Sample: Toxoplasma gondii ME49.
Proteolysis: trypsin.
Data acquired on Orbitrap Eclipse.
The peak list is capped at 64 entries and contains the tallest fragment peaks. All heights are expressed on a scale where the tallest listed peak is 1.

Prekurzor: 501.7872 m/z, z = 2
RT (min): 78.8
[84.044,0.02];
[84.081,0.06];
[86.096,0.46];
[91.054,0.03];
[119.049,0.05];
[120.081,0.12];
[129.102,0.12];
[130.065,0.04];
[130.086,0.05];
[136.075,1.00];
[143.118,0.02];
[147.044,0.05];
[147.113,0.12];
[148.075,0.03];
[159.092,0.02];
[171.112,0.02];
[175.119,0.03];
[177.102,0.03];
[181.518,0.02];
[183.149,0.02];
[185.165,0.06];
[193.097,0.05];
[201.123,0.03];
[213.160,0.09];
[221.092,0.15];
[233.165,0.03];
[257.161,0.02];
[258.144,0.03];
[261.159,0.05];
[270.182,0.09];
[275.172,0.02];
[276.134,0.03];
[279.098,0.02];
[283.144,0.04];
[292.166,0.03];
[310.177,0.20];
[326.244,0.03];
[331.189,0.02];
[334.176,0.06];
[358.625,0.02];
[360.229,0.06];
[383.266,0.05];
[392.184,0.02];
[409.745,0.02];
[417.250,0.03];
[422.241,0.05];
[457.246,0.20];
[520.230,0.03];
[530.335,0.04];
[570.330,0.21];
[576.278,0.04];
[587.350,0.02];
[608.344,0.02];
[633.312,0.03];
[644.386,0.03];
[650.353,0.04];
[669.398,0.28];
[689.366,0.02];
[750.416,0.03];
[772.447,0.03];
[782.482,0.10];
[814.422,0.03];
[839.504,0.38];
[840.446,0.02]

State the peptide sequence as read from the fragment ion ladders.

Given a precursor m/z of 501.7872 and a charge of 2+, the neutral mass equals 1001.560 Da.

y series, C-terminal residue first, counted from water plus a proton (19.018):
y1 147.113: +128.095 = K
y2 310.177: +163.064 = Y
y3 457.246: +147.069 = F
y4 570.330: +113.084 = L/I
y5 669.398: +99.068 = V
y6 782.482: +113.084 = L/I
y7 839.504: +57.022 = G
Spacing between the final y ion and MH+: 163.06 = Y

b series, read from the N-terminus, starting from a proton (1.007):
b2 221.092: +220.085 = maybe G + Y; order not shown
b3 334.176: +113.084 = L/I

Spectrum assigned to YGIVLFYK (calc. 1001.559 Da). These steps cannot tell L from I.

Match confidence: 99%
Labelled peaks:
ion	m/z
imm Y	136.075
imm L/I	86.096
y7	839.504
y5	669.398
y4	570.330
y3	457.246
y2	310.177
b2	221.092
y1-18	129.102
imm F	120.081
y1	147.113
y6	782.482
internal-IV	213.160
internal-GIV	270.182
imm K-17	84.081
internal-VLF	360.229
b3	334.176
internal-IV-28	185.165
a2	193.097
internal-LF	261.159
internal-GIVL	383.266
y1-17	130.086
internal-IVL	326.244
y2-18	292.166
internal-LF-28	233.165
internal-GI-28	143.118
internal-GI	171.112